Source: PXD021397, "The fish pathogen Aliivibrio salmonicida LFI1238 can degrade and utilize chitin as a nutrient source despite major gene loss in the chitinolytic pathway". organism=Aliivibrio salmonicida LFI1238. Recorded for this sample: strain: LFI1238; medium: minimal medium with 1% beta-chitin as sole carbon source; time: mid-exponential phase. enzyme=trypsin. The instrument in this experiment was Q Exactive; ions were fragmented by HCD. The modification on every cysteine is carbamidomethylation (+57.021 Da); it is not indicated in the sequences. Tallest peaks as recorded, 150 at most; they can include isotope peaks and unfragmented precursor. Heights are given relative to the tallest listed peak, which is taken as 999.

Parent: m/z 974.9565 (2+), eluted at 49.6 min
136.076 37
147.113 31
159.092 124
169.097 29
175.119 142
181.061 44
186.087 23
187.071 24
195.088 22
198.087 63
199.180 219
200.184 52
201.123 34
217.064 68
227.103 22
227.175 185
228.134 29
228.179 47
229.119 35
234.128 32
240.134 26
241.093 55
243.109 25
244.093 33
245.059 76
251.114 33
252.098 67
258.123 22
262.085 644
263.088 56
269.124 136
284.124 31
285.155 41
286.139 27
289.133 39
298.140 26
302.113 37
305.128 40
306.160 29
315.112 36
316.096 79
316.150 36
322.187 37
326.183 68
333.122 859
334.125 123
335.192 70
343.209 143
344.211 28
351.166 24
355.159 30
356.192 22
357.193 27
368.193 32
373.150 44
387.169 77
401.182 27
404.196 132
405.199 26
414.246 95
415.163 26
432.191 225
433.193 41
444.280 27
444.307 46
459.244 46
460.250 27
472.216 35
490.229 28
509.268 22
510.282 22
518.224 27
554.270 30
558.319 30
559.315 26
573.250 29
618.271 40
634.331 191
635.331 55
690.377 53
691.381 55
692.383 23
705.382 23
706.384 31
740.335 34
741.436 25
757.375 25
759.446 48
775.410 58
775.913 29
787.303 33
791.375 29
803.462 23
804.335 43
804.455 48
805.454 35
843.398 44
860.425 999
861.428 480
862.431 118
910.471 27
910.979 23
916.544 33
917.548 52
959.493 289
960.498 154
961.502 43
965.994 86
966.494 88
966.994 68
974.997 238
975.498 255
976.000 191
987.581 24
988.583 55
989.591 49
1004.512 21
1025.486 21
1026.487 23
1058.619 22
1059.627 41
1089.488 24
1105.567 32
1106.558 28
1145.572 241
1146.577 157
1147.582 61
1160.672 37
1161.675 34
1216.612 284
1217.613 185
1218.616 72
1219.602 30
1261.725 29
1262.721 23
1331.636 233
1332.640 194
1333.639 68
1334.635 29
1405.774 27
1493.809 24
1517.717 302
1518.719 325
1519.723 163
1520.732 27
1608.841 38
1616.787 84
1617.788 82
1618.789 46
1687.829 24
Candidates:
1. M[+15.9949]NAVWDAWVPEGYAPAR - 0.99
Modifications: oxidation on M1; Explained intensity: 70%; Taxon: Aliivibrio salmonicida
Matched peaks: 136.076 Y immonium, 159.092 W immonium, 169.097 internal-AP, 175.119 y1, 186.087 internal-NA, 187.071 internal-DA, 198.087 b2-CH4SO, 227.103 internal-PE, 240.134 internal-APA, 245.059 b2-NH3, 258.123 internal-AW, 262.085 b2, 263.088 b2 M+1, 269.124 b3-CH4SO, 284.124 internal-PEG, 285.155 internal-NAV, 302.113 internal-WD, 305.128 a3, 315.112 b3-H2O, 316.096 b3-NH3, 326.183 y3-NH3, 333.122 b3, 334.125 b3 M+1, 343.209 y3, 344.211 y3 M+1, 357.193 internal-AVW, 368.193 b4-CH4SO, 373.150 internal-WDA, 401.182 internal-VWD, 404.196 a4, 405.199 a4 M+1, 414.246 y4, 415.163 b4-NH3, 432.191 b4, 433.193 b4 M+1, 472.216 internal-AVWD, 518.224 internal-PEGYA, 554.270 b5-CH4SO, 618.271 b5, 634.331 y6, 635.331 y6 M+1, 740.335 b7-CH4SO, 787.303 b7-NH3, 804.335 b7, 843.398 y8-NH3, 860.425 y8, 861.428 y8 M+1, 862.431 y8 M+2, 959.493 y9, 960.498 y9 M+1, 961.502 y9 M+2, 1025.486 b9-CH4SO, 1026.487 b9-CH4SO M+1, 1089.488 b9, 1145.572 y10, 1146.577 y10 M+1, 1147.582 y10 M+2, 1216.612 y11, 1217.613 y11 M+1, 1218.616 y11 M+2, 1331.636 y12, 1332.640 y12 M+1, 1333.639 y12 M+2, 1334.635 y12 M+3, 1517.717 y13, 1518.719 y13 M+1, 1519.723 y13 M+2, 1520.732 y13 M+3, 1616.787 y14, 1617.788 y14 M+1, 1618.789 y14 M+2, 1687.829 y15